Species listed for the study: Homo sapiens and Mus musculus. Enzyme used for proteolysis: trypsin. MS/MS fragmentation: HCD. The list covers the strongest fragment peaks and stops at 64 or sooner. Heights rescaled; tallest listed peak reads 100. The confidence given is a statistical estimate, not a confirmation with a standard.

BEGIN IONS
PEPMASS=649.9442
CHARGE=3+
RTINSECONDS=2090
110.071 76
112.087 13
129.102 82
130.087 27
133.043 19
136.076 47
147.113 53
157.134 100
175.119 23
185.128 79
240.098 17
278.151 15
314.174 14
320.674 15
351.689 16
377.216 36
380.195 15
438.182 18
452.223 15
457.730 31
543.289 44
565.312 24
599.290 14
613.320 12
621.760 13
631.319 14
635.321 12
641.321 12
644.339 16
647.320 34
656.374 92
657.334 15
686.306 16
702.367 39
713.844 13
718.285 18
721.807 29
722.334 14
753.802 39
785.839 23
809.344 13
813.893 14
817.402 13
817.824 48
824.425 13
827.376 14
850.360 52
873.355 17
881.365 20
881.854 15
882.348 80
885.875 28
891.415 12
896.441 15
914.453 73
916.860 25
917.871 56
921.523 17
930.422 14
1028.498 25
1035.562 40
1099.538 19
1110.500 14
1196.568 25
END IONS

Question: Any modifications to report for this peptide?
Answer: Reportable modification: yes; oxidation on M11 and carbamidomethylation on C14.

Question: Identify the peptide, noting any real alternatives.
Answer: {"LAEQAERYDDM(ox)ATC(cam)MK": "near certain"}

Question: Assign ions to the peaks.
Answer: 112.087 (Imm-R-NH3) | 129.102 (y1-H2O) | 130.087 (y1-NH3) | 133.043 (Imm-C(cam)) | 136.076 (Imm-Y) | 147.113 (y1) | 157.134 (a2) | 185.128 (b2) | 278.151 (y2) | 314.174 (b3) | 438.182 (y3) | 718.285 (y11++) | 721.807 (y12-CH4SO++) | 753.802 (y12++) | 817.824 (y13++) | 873.355 (y14-H2O++) | 882.348 (y14++) | 885.875 (y15-CH4SO++) | 917.871 (y15++)
Further peaks fit a co-eluting peptide: SRIADLPPANPDHIGGYR/3 at m/z 650.34, with 175.119 (y1) | 452.223 (y4) | 543.289 (b5) | 656.374 (b6) | 702.367 (y6)